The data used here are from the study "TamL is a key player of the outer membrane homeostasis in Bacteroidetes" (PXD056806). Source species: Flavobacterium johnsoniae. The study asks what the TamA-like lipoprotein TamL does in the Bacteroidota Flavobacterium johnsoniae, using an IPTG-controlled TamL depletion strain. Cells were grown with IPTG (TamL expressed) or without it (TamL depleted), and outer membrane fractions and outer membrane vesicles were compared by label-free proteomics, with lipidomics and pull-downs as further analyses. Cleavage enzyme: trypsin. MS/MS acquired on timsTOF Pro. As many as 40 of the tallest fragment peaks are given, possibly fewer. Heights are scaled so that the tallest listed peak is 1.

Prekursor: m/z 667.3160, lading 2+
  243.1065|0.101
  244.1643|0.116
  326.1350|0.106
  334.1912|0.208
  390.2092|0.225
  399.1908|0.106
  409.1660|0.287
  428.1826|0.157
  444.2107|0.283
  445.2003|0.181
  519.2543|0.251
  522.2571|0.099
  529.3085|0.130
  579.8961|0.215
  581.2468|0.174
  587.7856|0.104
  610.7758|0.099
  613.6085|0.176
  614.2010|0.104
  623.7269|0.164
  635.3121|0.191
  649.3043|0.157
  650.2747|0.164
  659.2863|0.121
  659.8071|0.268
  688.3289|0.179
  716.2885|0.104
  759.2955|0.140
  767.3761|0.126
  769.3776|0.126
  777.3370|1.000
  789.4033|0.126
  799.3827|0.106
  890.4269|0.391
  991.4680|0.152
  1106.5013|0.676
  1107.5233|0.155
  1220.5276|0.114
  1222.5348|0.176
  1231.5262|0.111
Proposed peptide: INDTIEEEGWK (secure, 99%)
Chemical formula: C58H88N14O22
Error: -1.7 ppm
Matched intensity: 42%
Bonds covered: 7 of 10
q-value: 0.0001
Species: Flavobacterium johnsoniae
Precursor neutral mass: 1332.617 Da
What each peak is:
  243.1065|0.101 (unassigned)
  244.1643|0.116 (unassigned)
  326.1350|0.106 (b3-NH3)
  334.1912|0.208 (unassigned)
  390.2092|0.225 (y3)
  399.1908|0.106 (unassigned)
  409.1660|0.287 (unassigned)
  428.1826|0.157 (unassigned)
  444.2107|0.283 (b4)
  445.2003|0.181 (unassigned)
  519.2543|0.251 (y4)
  522.2571|0.099 (unassigned)
  529.3085|0.130 (unassigned)
  579.8961|0.215 (unassigned)
  581.2468|0.174 (unassigned)
  587.7856|0.104 (unassigned)
  610.7758|0.099 (y10^2+)
  613.6085|0.176 (unassigned)
  614.2010|0.104 (unassigned)
  623.7269|0.164 (unassigned)
  635.3121|0.191 (unassigned)
  649.3043|0.157 (unassigned)
  650.2747|0.164 (unassigned)
  659.2863|0.121 (unassigned)
  659.8071|0.268 (unassigned)
  688.3289|0.179 (unassigned)
  716.2885|0.104 (unassigned)
  759.2955|0.140 (unassigned)
  767.3761|0.126 (unassigned)
  769.3776|0.126 (unassigned)
  777.3370|1.000 (y6)
  789.4033|0.126 (unassigned)
  799.3827|0.106 (unassigned)
  890.4269|0.391 (y7)
  991.4680|0.152 (y8)
  1106.5013|0.676 (y9)
  1107.5233|0.155 (unassigned)
  1220.5276|0.114 (y10)
  1222.5348|0.176 (unassigned)
  1231.5262|0.111 (unassigned)